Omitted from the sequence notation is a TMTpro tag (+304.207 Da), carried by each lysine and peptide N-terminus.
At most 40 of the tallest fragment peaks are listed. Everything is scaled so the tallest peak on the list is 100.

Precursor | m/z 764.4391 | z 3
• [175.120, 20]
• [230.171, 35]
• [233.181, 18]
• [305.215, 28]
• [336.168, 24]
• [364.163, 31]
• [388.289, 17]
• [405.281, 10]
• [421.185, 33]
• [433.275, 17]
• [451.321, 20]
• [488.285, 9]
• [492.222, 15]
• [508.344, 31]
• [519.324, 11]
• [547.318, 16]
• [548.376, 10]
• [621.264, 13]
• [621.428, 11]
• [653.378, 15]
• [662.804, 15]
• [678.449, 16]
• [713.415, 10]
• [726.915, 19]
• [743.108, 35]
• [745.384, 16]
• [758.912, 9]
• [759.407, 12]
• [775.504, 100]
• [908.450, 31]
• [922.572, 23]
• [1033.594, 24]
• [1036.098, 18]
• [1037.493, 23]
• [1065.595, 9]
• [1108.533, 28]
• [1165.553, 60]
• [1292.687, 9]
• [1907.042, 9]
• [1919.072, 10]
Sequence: QNM[+15.9949]ENKFPGLGK
Confidence: near certain
Alternatives: nothing close
Modified residues: oxidation on M3
Calculated monoisotopic mass: 2290.2925 Da
Bond coverage: 8 of 11
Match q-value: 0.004
Protein: Inositol polyphosphate 1-phosphatase (Inpp1, P49442)
Location: 63-74
Taxon: Mus musculus
Observed mass: 2290.295 Da
Order not fixed by the main ion series: M3-K6
Annotated peaks:
• [175.120, 20] = unknown
• [230.171, 35] = unknown
• [233.181, 18] = unknown
• [305.215, 28] = cleaved tag
• [336.168, 24] = unknown
• [364.163, 31] = unknown
• [388.289, 17] = unknown
• [405.281, 10] = a1+
• [421.185, 33] = unknown
• [433.275, 17] = b1+
• [451.321, 20] = y1+
• [488.285, 9] = unknown
• [492.222, 15] = unknown
• [508.344, 31] = y2+
• [519.324, 11] = a2+
• [547.318, 16] = b2+
• [548.376, 10] = unknown
• [621.264, 13] = unknown
• [621.428, 11] = y3+
• [653.378, 15] = unknown
• [662.804, 15] = unknown
• [678.449, 16] = y4+
• [713.415, 10] = unknown
• [726.915, 19] = unknown
• [743.108, 35] = prec-CH4SO+++
• [745.384, 16] = unknown
• [758.912, 9] = b7++
• [759.407, 12] = b7++ isotope
• [775.504, 100] = y5+
• [908.450, 31] = unknown
• [922.572, 23] = y6+
• [1033.594, 24] = unknown
• [1036.098, 18] = unknown
• [1037.493, 23] = unknown
• [1065.595, 9] = unknown
• [1108.533, 28] = unknown
• [1165.553, 60] = unknown
• [1292.687, 9] = unknown
• [1907.042, 9] = unknown
• [1919.072, 10] = unknown

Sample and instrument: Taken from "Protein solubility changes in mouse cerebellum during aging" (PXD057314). Taxonomy: Mus musculus. Recorded for this sample: run type: fraction series; material: cerebellum; fraction: 20. Peptides were generated by digestion with trypsin. Instrument: Orbitrap Exploris 480; fragmentation: HCD.